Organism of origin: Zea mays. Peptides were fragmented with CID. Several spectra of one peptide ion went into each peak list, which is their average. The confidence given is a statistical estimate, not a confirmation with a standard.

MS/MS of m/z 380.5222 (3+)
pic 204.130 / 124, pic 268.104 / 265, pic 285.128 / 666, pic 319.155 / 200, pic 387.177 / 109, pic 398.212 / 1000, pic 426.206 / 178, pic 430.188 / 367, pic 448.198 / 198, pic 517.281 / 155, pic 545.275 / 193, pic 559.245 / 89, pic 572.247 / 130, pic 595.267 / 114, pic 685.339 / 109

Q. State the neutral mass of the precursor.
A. M = (m/z − 1.00728) × 3 = 1138.545 Da.

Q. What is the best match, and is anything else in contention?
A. FHIFFEDGK - very high, 99%

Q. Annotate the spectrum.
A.
- 204.13: y2+
- 319.16: y3+
- 448.20: y4+
- 595.27: y5+
- 285.13: b2+
- 398.21: b3+
- 545.28: b4+
- 430.19: y4-H2O+
- 517.28: a4+

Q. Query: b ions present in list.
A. b2, b3 and b4.

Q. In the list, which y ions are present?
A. y2, y3, y4 and y5.

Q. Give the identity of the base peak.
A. Assignment for m/z 398.212: b3+, i.e. the first 3 residues (FHI), charge 1+.

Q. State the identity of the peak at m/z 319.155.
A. The ion observed at m/z 319.155 is y3+. It represents the last 3 residues (DGK), charge 1+.